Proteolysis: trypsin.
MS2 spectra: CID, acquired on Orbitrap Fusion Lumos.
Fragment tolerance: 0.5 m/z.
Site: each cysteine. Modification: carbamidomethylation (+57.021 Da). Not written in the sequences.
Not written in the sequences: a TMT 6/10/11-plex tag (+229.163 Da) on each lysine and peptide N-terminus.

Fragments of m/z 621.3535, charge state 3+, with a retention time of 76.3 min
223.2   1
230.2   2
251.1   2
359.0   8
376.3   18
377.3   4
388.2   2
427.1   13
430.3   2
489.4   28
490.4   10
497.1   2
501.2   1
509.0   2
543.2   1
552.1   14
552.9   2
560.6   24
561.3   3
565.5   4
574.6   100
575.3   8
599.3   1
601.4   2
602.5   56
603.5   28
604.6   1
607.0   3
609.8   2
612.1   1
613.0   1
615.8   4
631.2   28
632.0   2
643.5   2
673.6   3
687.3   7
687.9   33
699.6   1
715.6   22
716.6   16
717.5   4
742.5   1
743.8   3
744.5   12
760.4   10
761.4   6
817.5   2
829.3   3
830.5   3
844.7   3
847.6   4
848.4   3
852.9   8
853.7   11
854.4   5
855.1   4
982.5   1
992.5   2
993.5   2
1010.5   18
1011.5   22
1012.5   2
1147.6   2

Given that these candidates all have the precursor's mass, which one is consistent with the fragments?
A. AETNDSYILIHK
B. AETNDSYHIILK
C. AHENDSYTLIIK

B. Totals of matched b and y ions: 11 for A, 18 for B and 10 for C.

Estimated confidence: firm, 99%
Labelled peaks: 376.3 is y1, 377.3 is y1 M+1, 427.1 is y5 2+, 430.3 is b2, 489.4 is y2, 490.4 is y2 M+1, 552.1 is y7 2+, 574.6 is b8 2+, 602.5 is y3, 603.5 is y3 M+1, 631.2 is b9 2+, 715.6 is y4, 760.4 is b5, 761.4 is b5 M+1, 847.6 is b6, 992.5 is b7-H2O, 993.5 is b7-NH3, 1010.5 is b7, 1147.6 is b8